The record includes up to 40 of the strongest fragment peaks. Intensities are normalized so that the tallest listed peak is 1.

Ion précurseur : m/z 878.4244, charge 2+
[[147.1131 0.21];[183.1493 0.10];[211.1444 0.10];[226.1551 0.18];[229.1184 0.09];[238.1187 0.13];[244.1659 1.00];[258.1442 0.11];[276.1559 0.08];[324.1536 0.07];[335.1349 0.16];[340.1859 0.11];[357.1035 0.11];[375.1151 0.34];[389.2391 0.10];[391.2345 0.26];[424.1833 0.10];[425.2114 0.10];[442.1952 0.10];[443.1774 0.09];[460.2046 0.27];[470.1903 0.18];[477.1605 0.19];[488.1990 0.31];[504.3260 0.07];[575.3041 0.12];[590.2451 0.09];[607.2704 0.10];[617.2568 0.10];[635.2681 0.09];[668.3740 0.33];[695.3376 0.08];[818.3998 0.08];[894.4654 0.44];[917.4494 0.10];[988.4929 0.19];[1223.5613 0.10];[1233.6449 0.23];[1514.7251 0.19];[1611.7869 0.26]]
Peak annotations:
147.1131,y1
258.1442,y2-H2O
276.1559,y2
324.1536,internal PPE
389.2391,y3
575.3041,y5
917.4494,y8
988.4929,y9
1514.7251,y15
1611.7869,y16
Shortlist:
- SGPPEGGSVAVQDADIEK (near certain)
Mods: none; Molecular formula: C73H118N20O30; Calculated mass: 1754.8323 Da; Matched intensity: 20%; Bond coverage: 8 of 17; Protein match: Transcription factor 20 (TCF20, Q9UGU0); Species: Homo sapiens

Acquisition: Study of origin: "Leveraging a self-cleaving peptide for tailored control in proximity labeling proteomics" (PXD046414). Sample organism: Homo sapiens. Sample conditions: material: cells; extract: streptavidin pull-down of biotinylated proteins. Proteins were proteolysed with trypsin. MS instrument: Q Exactive HF. Multiply charged fragments may be listed at their singly charged m/z, since the data were charge-deconvoluted.